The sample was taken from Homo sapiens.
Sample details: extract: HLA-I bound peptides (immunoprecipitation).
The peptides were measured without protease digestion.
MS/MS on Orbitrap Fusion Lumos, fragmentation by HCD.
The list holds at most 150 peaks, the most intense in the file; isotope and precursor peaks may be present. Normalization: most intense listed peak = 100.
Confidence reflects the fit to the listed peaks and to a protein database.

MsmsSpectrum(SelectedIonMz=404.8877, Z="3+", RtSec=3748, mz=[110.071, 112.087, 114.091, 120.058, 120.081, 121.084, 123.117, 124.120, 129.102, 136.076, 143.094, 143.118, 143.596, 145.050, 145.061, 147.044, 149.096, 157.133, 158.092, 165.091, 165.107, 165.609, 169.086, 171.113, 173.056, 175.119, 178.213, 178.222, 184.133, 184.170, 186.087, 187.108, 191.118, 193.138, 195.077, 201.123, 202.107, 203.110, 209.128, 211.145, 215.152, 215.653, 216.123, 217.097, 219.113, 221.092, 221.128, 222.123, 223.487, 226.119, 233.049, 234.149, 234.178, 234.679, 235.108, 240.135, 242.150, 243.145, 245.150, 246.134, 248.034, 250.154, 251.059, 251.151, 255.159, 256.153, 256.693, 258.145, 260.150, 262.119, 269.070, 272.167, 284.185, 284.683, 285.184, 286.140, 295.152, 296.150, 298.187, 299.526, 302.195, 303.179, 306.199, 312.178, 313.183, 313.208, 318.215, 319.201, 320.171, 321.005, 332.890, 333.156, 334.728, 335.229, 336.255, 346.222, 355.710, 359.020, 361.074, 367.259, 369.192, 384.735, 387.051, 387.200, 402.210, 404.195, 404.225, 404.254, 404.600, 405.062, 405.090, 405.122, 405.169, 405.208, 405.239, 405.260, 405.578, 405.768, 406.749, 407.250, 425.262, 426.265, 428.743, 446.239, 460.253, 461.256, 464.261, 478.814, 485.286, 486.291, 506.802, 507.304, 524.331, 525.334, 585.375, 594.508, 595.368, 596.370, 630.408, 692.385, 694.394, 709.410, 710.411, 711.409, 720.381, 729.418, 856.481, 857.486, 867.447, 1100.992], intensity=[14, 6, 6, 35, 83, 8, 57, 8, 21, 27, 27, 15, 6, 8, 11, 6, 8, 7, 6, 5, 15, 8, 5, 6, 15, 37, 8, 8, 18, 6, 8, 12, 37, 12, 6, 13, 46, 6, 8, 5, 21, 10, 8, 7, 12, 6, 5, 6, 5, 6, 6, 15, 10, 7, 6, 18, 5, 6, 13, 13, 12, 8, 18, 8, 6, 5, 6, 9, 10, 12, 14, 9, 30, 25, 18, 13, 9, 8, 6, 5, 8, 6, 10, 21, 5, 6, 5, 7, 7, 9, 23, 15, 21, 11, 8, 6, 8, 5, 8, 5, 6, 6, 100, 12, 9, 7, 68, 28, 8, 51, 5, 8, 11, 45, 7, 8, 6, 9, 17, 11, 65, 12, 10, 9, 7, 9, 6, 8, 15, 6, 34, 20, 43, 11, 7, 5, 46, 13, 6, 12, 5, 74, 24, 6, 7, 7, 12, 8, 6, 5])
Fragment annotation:
Imm-H 110.071
Imm-R-NH3 112.087
Imm-F 120.081
Imm-F isotope 121.084
a(2) 145.061
y(1)-NH3 158.092
b(2) 173.056
y(1) 175.119
int(GLA) 242.150
a(3) 258.145
b(3) 286.140
y(2)-NH3 295.152
y(5)++ 298.187
y(2) 312.178
y(2) isotope 313.183
int(AFN) 333.156
int(AFNA) 404.195
y(3)-H2O 407.250
y(3) 425.262
y(3) isotope 426.265
y(7)++ 428.743
int(LAFN) 446.239
y(8)++ 464.261
y(4) 524.331
y(4) isotope 525.334
y(5) 595.368
y(5) isotope 596.370
y(6)-NH3 692.385
y(6) 709.410
y(6) isotope 710.411
y(6) 2nd isotope 711.409
y(7) 856.481
y(7) isotope 857.486
First choice: DGLAFNAVLHR 99%
Mods: none | Chemical formula: C54H85N17O15 | Monoisotopic mass: 1211.6411 Da | Precursor error: +0.1 ppm | Share of listed intensity explained: 29% | Backbone bonds with an ion: 9 of 10 | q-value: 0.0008 | Source protein: Utrophin (UTRN, P46939) | Location: 181-191 | Organism: Homo sapiens | Observed mass: 1211.641 Da | Stretches of unproven order: D1-G2